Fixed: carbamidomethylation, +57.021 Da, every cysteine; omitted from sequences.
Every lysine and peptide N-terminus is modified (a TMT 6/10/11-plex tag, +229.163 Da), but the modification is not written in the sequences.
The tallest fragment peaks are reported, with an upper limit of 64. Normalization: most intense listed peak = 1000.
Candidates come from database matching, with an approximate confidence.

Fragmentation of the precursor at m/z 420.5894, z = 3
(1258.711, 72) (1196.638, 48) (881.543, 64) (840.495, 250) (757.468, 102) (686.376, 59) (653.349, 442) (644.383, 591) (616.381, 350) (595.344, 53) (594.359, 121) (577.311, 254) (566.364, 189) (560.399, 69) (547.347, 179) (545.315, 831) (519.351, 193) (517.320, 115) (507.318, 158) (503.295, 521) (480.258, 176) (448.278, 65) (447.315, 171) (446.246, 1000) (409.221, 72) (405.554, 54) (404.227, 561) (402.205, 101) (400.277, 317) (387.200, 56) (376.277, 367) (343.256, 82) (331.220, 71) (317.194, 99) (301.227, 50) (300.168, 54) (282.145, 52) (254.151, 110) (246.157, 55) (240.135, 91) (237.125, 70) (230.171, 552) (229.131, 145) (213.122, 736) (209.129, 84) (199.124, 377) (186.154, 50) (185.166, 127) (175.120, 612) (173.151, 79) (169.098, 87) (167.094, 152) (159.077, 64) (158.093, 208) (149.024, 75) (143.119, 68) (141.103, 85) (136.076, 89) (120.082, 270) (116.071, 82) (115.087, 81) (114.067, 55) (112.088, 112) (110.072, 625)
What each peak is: y1 +R at 175.120; y2 +A at 246.157; y3 +A at 317.194; y4 +S at 404.227; y5 +V at 503.295; y6 +I at 616.381; b1 +T at 331.220; b2 +D at 446.246; b3 +V at 545.315; b4 +V at 644.383; b5 +I at 757.468; y1-NH3 at 158.093; y2-NH3 at 229.131; y3-NH3 at 300.168; y4-NH3 at 387.200; a3 at 517.320; internal SA at 159.077; immonium R-NH3 at 112.088; whole tag at 230.171
Sequence: TDVVIVSAAR
Estimated probability: 99%
Modifications: only the fixed ones
Formula: C52[13C]4H99N14[15N]O17
Calculated mass: 1258.7448 Da
Intensity explained: 46%
Bond coverage: 9 of 9
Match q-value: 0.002
Source protein: Acetyl-CoA acetyltransferase (phaA, P14611)
Protein positions: 2-11
Species: Cupriavidus necator
Neutral mass: 1258.746 Da

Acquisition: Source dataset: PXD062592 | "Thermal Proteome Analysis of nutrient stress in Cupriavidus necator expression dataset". The analysed material came from Cupriavidus necator H16. Sample conditions: strain: H16; material: cells. The proteins were cleaved with trypsin. The instrument used was Q Exactive. Fragments with a clear isotope pattern were recalculated as singly charged ions.